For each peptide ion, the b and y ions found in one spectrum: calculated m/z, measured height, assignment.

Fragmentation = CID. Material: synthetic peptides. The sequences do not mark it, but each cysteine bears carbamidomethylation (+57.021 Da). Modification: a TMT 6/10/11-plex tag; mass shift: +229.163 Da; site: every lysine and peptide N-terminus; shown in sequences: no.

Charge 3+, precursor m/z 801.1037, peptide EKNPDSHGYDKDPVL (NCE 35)
328.223,59 <y3>
415.760,118 <b3++>
521.800,1000 <b5++>
565.316,118 <b6++>
633.846,412 <b7++>
662.357,294 <b8++>
680.359,412 <y10++>
743.888,235 <b9++>
786.399,59 <y12++>
830.514,118 <b3>
915.535,118 <y6>
1022.049,59 <y14++>
1037.544,647 <b12++>
1042.593,471 <b5>
1078.598,118 <y7>
1129.625,59 <b6>
1135.620,294 <y8>
1359.711,176 <y10>

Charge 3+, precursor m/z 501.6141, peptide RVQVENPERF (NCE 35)
166.086,62 <y1>
274.645,125 <y4++>
307.203,62 <b3++>
322.187,312 <y2>
356.737,125 <b4++>
386.271,62 <b1>
421.258,562 <b5++>
445.722,62 <y7++>
451.230,188 <y3>
478.280,938 <b6++>
485.340,438 <b2>
526.806,188 <b7++>
548.283,438 <y4>
591.327,1000 <b8++>
662.326,375 <y5>
669.378,125 <b9++>
791.368,125 <y6>

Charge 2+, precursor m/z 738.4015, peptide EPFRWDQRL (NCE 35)
288.203,10 <y2>
359.213,60 <b1>
416.262,630 <y3>
530.774,30 <b6++>
531.289,20 <y4>
559.299,140 <y8++>
594.804,10 <b7++>
603.334,30 <b3>
672.854,260 <b8++>
717.368,80 <y5>
759.435,20 <b4>
945.514,10 <b5>
1060.541,1000 <b6>
1117.590,40 <y8>
1188.600,10 <b7>

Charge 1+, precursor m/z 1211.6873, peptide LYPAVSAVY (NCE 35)
343.254,20 <b1>
506.318,260 <b2>
603.370,20 <b3>
674.407,160 <b4>
706.377,60 <y7>
773.476,340 <b5>
860.508,200 <b6>
869.440,80 <y8>
931.545,440 <b7>
1030.613,1000 <b8>

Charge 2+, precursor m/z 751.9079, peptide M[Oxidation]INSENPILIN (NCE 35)
569.366,667 <y5>
934.450,1000 <b6>
1144.587,667 <b8>
1257.671,1000 <b9>

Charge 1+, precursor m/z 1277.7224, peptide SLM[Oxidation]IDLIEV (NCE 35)
430.286,40 <b2>
577.322,90 <b3>
690.406,70 <b4>
805.433,470 <b5>
848.443,10 <y7>
918.517,520 <b6>
1031.601,1000 <b7>
1160.643,870 <b8>

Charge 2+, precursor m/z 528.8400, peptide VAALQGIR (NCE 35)
175.119,220 <y1>
288.203,40 <y2>
293.687,10 <y5++>
329.239,520 <b1>
345.224,70 <y3>
400.276,230 <b2>
471.313,400 <b3>
473.283,110 <y4>
584.397,380 <b4>
586.367,140 <y5>
657.404,230 <y6>
712.456,450 <b5>
728.441,1000 <y7>
769.477,590 <b6>
882.561,370 <b7>

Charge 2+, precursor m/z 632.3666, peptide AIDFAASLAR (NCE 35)
301.207,160 <b1>
359.240,20 <y3>
414.291,100 <b2>
446.272,30 <y4>
517.309,40 <y5>
529.318,910 <b3>
588.346,60 <y6>
676.387,130 <b4>
735.415,1000 <y7>
747.424,150 <b5>
818.461,140 <b6>
850.442,200 <y8>
905.493,150 <b7>
963.526,220 <y9>
1018.577,50 <b8>
1089.614,150 <b9>

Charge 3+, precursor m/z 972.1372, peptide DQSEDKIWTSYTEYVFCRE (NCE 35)
345.197,113 <b1>
464.192,38 <y3>
473.256,38 <b2>
560.288,38 <b3>
581.311,226 <b6++>
611.261,94 <y4>
637.853,245 <b7++>
689.330,113 <b4>
710.329,76 <y5>
727.816,19 <y11++>
730.893,189 <b8++>
781.417,170 <b9++>
804.357,660 <b5>
824.933,94 <b10++>
873.392,264 <y6>
906.464,132 <b11++>
956.988,76 <b12++>
1002.435,94 <y7>
1021.510,358 <b13++>
1056.027,1000 <y14++>
1103.483,434 <y8>
1113.541,94 <y15++>
1152.575,208 <b15++>
1161.615,19 <b6>
1178.062,38 <y16++>
1221.578,113 <y17++>
1226.110,76 <b16++>
1266.546,94 <y9>
1274.699,38 <b7>
1285.607,113 <y18++>
1306.125,38 <b17++>
1353.578,189 <y10>
1454.626,170 <y11>
1640.705,151 <y12>
1753.789,19 <y13>